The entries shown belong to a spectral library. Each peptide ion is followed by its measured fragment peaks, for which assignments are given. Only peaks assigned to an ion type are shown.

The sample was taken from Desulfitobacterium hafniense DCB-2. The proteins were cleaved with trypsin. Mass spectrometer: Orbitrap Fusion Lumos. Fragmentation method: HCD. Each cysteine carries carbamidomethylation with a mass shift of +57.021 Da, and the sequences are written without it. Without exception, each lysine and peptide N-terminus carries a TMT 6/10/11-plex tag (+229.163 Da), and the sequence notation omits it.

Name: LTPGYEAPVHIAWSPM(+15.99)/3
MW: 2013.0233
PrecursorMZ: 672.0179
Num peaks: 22
102.055 41 E immonium
110.072 639 H immonium
136.076 274 Y immonium
159.092 68 W immonium
166.054 356 y1
199.108 358 y2-CH4SO
230.171 274 cleaved tag
263.107 999 y2
315.260 104 a1
334.188 107 internal PVH
343.256 210 b1
444.305 342 b2
598.379 233 b4
647.857 233 b10^2+
648.358 235 b10^2+ isotope
704.398 75 b11^2+
733.447 83 a5
761.443 205 b5
890.486 201 b6
933.530 100 a7
961.523 381 b7
1157.645 494 b9
Est. probability: 99%

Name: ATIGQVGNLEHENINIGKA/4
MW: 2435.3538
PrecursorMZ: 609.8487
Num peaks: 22
110.072 516 H immonium
230.171 741 cleaved tag
273.214 99 a1
301.209 279 b1
363.142 75 internal HEN-H2O
381.153 110 internal HEN
402.257 389 b2
447.315 258 y2
487.346 85 a3
504.336 999 y3
515.341 340 b3
572.363 284 b4
617.420 146 y4
675.374 94 b11^2+
700.421 502 b5
731.463 96 y5
739.895 205 b12^2+
796.917 300 b13^2+
797.418 339 b13^2+ isotope
910.481 112 b15^2+
970.555 126 b8
1212.680 177 b10
Est. probability: 99%

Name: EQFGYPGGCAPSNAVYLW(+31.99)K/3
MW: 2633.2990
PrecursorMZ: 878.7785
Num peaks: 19
136.076 187 Y immonium
212.104 80 internal PGG
230.171 441 cleaved tag
281.126 289 internal PSN-H2O
299.136 195 internal PSN
370.174 172 internal APSN
376.278 257 y1
487.274 251 b2
577.320 163 y2-NH3
594.349 337 y2
606.347 113 a3
634.342 196 b3
691.365 592 b4
707.432 249 y3
826.434 486 a5
854.430 999 b5
870.497 605 y4
969.571 132 y5
1040.596 102 y6
Est. probability: 90%